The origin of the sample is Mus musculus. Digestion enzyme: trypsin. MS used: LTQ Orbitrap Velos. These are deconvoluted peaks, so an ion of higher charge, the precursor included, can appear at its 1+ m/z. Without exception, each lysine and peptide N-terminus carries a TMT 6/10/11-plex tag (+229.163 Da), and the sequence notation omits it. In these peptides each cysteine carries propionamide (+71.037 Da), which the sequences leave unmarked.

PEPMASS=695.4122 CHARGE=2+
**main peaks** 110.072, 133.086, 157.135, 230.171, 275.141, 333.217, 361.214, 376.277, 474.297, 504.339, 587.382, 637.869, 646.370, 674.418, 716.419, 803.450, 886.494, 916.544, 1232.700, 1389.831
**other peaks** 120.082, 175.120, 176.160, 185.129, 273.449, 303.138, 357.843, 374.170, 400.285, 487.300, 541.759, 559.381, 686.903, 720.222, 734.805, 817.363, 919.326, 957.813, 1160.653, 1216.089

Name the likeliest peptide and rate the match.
{"MLLSPDQK": "99%"}

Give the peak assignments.
* 230.171 = tag ion
* 333.217 = a1
* 361.214 = b1
* 376.277 = y1
* 474.297 = b2
* 504.339 = y2
* 559.381 = a3
* 587.382 = b3
* 674.418 = b4
* 686.903 = precursor-NH3++
* 716.419 = y4
* 803.450 = y5
* 886.494 = b6
* 916.544 = y6
* 1389.831 = precursor

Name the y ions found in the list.
y1, y2, y4, y5 and y6.

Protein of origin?
Hepatic and glial cell adhesion molecule (Hepacam, Q640R3), residues 193 to 200.